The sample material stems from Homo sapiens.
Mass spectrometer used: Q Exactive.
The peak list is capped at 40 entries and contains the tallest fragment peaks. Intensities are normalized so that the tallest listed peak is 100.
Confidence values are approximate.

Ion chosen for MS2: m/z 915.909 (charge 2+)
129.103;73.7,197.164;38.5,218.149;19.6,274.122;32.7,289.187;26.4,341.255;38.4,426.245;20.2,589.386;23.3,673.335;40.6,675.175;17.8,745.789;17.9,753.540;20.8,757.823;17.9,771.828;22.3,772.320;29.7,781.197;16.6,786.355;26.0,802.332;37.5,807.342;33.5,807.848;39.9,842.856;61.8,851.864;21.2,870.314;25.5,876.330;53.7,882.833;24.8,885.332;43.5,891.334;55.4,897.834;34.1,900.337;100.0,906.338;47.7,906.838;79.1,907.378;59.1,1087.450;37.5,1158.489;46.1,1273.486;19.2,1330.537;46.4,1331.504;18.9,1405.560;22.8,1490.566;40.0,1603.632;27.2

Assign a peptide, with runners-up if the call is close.
KVLC[+57.0215]GDAGEDAEC[+57.0215]HAAK - secure

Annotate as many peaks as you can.
218.15 = y_2 +AK | 289.19 = y_3 +A | 426.25 = y_4 +H | 786.36 = y_7 +AEC[+57.0215] | 1087.45 = y_10 +GED | 1158.49 = y_11 +A | 1330.54 = y_13 +GD | 1490.57 = y_14 +C[+57.0215] | 745.79 = y_14++ | 1603.63 = y_15 +L | 802.33 = y_15++ | 851.86 = y_16++ +V | 341.26 = b_3 +KVL | 673.34 = b_6 +C[+57.0215]GD | 1405.56 = b_13 | 771.83 = b_14++ +H | 807.34 = b_15++ +A | 842.86 = b_16++ +A | 129.10 = y_1-H2O | 907.38 = precursor-NH3++ | 274.12 = internal LC[+57.0215] | 772.32 = b_14++ iso1 | 807.85 = b_15++ iso1